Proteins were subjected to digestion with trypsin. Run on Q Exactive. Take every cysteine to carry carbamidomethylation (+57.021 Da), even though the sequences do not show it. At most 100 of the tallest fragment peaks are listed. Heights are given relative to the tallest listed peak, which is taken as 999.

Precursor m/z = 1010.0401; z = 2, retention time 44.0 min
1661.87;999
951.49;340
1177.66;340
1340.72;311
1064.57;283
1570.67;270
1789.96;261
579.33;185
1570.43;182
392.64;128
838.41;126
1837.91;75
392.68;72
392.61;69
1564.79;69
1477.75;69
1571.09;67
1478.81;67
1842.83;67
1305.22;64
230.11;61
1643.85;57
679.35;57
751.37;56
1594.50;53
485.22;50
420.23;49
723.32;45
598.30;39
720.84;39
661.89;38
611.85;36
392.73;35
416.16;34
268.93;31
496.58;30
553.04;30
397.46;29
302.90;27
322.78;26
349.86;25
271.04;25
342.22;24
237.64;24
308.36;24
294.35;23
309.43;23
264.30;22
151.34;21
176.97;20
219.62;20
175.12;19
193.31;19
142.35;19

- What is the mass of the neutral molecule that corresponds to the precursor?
  2018.066 Da; that is (m/z − 1.00728) times 2.

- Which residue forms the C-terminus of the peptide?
  Arginine, symbol R.

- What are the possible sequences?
  TQKPSHYLILSGDQLYR
Assignment confidence: 99%

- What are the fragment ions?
  175.12  y_1
579.33  y_4
751.37  y_6
838.41  y_7
951.49  y_8
1064.57  y_9
1177.66  y_10
1340.72  y_11
1661.87  y_14
1789.96  y_15
230.11  b_2
679.35  b_6
1643.85  y_14-H2O
598.30  int. PSHYL

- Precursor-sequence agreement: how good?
  Using the theoretical m/z of 1010.0365, one obtains an error of +3.5 ppm.

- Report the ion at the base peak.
  Peak at m/z 1661.87, assigned y_14: the last 14 residues (PSHYLILSGDQLYR), charge 1+.

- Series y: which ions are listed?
  y1, y4, y6, y7, y8, y9, y10, y11, y14 and y15.

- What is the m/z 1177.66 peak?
  m/z 1177.66 corresponds to y_10, i.e. the last 10 residues (LILSGDQLYR), charge 1+.